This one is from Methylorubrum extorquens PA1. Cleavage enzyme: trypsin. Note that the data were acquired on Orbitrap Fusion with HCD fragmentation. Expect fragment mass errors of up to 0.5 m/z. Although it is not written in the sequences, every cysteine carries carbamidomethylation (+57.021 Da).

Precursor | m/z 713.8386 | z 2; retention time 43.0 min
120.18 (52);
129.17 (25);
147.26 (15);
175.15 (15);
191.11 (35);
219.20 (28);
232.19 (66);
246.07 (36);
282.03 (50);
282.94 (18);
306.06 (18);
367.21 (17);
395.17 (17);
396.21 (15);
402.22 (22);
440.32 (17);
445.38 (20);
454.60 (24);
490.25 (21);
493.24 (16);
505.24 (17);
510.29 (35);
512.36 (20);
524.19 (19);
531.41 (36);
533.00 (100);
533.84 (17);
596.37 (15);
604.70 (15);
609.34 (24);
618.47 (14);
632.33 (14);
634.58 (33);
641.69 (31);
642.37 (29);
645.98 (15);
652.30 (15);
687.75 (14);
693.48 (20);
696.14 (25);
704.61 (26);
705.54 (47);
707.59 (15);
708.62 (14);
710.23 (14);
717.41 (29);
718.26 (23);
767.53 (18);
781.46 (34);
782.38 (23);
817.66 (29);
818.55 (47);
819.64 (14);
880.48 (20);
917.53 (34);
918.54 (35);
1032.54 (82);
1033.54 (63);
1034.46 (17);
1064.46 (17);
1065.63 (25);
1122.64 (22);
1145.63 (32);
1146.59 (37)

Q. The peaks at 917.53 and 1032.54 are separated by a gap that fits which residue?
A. The residue mass of aspartate (D) is 115.03, which matches the gap of 115.01.

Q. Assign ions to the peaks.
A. 175.15 is y1, 232.19 is y2, 367.21 is a4, 395.17 is b4, 510.29 is b5, 531.41 is y5, 609.34 is b6, 717.41 is y6, 818.55 is y7, 819.64 is y7 isotope, 917.53 is y8, 1032.54 is y9, 1033.54 is y9 isotope, 1145.63 is y10

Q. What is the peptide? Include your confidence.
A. GSHLDVTWSPDGR - 99%